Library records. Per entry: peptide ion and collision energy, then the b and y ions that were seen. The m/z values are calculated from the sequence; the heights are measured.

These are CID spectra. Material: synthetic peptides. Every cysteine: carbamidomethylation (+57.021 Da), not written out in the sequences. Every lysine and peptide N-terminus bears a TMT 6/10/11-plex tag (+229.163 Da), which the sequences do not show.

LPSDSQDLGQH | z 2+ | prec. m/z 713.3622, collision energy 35
284.135 [3%] [y2]
341.157 [15%] [y3]
343.254 [32%] [b1]
454.241 [42%] [y4]
527.339 [6%] [b3]
542.239 [5%] [y10(2+)]
569.268 [9%] [y5]
642.366 [79%] [b4]
697.326 [3%] [y6]
729.398 [5%] [b5]
784.358 [40%] [y7]
857.457 [15%] [b6]
899.385 [1%] [y8]
972.484 [100%] [b7]
1083.470 [49%] [y10]
1085.568 [35%] [b8]
1142.589 [20%] [b9]
1270.648 [82%] [b10]

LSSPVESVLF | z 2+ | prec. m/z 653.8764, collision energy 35
279.170 [44%] [y2]
465.271 [19%] [y4]
842.482 [6%] [b6]
929.514 [6%] [b7]
1028.583 [100%] [b8]

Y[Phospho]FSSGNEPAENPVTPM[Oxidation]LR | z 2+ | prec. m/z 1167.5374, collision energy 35
473.200 [11%] [b1]
532.291 [29%] [y4]
620.268 [6%] [b2]
620.821 [2%] [y11(2+)]
633.339 [20%] [y5]
707.300 [2%] [b3]
732.407 [2%] [y6]
794.332 [2%] [b4]
814.391 [2%] [y15(2+)]
829.460 [48%] [y7]
851.354 [4%] [b5]
857.907 [2%] [y16(2+)]
931.441 [2%] [y17(2+)]
943.503 [37%] [y8]
965.397 [26%] [b6]
1072.546 [9%] [y9]
1094.439 [100%] [b7]
1143.583 [4%] [y10]
1191.492 [3%] [b8]
1240.635 [65%] [y11]
1262.529 [11%] [b9]
1369.678 [10%] [y12]
1391.572 [43%] [b10]
1483.721 [4%] [y13]
1505.615 [61%] [b11]
1540.742 [7%] [y14]
1602.667 [2%] [b12]
1627.774 [4%] [y15]
1701.736 [27%] [b13]
1714.807 [5%] [y16]
1802.784 [3%] [b14]
1861.875 [6%] [y17]

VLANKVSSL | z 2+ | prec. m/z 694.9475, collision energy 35
329.239 [43%] [b1]
442.323 [35%] [b2]
492.834 [86%] [b5(2+)]
513.360 [23%] [b3]
530.832 [3%] [y8(2+)]
542.368 [100%] [b6(2+)]
585.884 [97%] [b7(2+)]
627.403 [13%] [b4]
629.400 [67%] [b8(2+)]
762.492 [15%] [y5]
876.535 [37%] [y6]
947.572 [63%] [y7]
984.661 [4%] [b5]
1060.656 [99%] [y8]
1083.729 [2%] [b6]

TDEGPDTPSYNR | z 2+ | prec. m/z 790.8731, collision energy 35
446.245 [6%] [b2]
575.287 [4%] [b3]
632.309 [1%] [b4]
636.310 [2%] [y5]
729.362 [4%] [b5]
737.358 [100%] [y6]
844.389 [22%] [b6]
945.436 [2%] [b7]
1006.459 [4%] [y9]
1135.501 [4%] [y10]
1406.627 [1%] [b11]

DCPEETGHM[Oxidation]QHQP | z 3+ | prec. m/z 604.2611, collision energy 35
345.197 [8%] [b1]
476.209 [12%] [y8(2+)]
505.228 [21%] [b2]
578.251 [17%] [b8(2+)]
651.768 [17%] [b9(2+)]
656.282 [8%] [y5]
715.798 [17%] [b10(2+)]
731.323 [25%] [b4]
784.327 [100%] [b11(2+)]
793.341 [8%] [y6]
848.356 [58%] [b12(2+)]
850.362 [4%] [y7]
860.366 [25%] [b5]
961.413 [4%] [b6]
1018.435 [8%] [b7]

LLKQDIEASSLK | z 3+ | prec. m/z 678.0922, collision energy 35
343.254 [4%] [b1]
376.276 [12%] [y1]
407.302 [4%] [b3(2+)]
456.338 [3%] [b2]
471.331 [6%] [b4(2+)]
489.360 [7%] [y2]
528.845 [100%] [b5(2+)]
546.311 [9%] [y8(2+)]
576.392 [11%] [y3]
585.387 [10%] [b6(2+)]
610.340 [2%] [y9(2+)]
649.908 [43%] [b7(2+)]
663.424 [16%] [y4]
685.426 [6%] [b8(2+)]
728.942 [6%] [b9(2+)]
734.461 [10%] [y5]
788.969 [5%] [y10(2+)]
829.000 [5%] [b11(2+)]
845.511 [9%] [y11(2+)]
863.504 [7%] [y6]
941.655 [1%] [b4]
976.588 [29%] [y7]
1056.682 [1%] [b5]
1091.615 [2%] [y8]

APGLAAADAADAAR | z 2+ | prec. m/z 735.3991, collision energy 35
301.207 [35%] [b1]
317.193 [28%] [y3]
398.260 [1%] [b2]
432.220 [2%] [y4]
455.282 [3%] [b3]
503.257 [2%] [y5]
568.366 [12%] [b4]
574.294 [64%] [y6]
585.299 [11%] [y13(2+)]
639.403 [10%] [b5]
689.321 [6%] [y7]
710.440 [8%] [b6]
760.358 [8%] [y8]
781.477 [6%] [b7]
831.396 [12%] [y9]
896.504 [55%] [b8]
902.433 [14%] [y10]
967.541 [3%] [b9]
1015.517 [3%] [y11]
1038.578 [4%] [b10]
1072.538 [4%] [y12]
1153.605 [35%] [b11]
1169.591 [100%] [y13]
1224.642 [2%] [b12]
1295.679 [5%] [b13]